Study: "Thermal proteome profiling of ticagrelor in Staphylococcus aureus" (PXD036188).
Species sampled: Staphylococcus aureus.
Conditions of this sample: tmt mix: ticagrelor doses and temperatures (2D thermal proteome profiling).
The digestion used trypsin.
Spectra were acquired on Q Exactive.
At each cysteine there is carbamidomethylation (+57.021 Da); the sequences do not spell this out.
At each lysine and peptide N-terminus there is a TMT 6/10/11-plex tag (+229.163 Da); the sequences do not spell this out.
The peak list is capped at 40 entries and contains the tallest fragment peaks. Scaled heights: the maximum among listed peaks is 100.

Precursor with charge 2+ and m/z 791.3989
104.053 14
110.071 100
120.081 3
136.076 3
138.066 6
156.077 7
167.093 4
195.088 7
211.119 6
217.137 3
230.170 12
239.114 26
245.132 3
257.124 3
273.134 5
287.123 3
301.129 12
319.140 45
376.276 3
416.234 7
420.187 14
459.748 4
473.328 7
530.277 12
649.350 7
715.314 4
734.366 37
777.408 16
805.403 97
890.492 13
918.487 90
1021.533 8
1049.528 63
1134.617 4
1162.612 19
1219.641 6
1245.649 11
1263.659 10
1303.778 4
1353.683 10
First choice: GENFGALMITHY [confident, 99%]
Mods: only the fixed ones | Formula: C69[13C]4H109N16[15N]O20S | Explained intensity: 88% | Cleavages seen: 8 of 11 | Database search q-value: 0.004 | Neutral mass: 1580.783 Da | Specificity: one end was not made by the enzyme
Matched peaks:
y2: 319.140
y3: 420.187
b2: 416.234
b3: 530.277
b5: 734.366
b6: 805.403
b7: 918.487
b8: 1049.528
b9: 1162.612
b10: 1263.659
y2-H2O: 301.129
b10-H2O: 1245.649
a6: 777.408
a7: 890.492
a8: 1021.533
a9: 1134.617
internal-TH-CO: 211.119
internal-LM-CO: 217.137
internal-TH: 239.114
internal-LM: 245.132
Imm-M: 104.053
Imm-H: 110.071
Imm-F: 120.081
Imm-Y: 136.076
cleaved tag: 230.170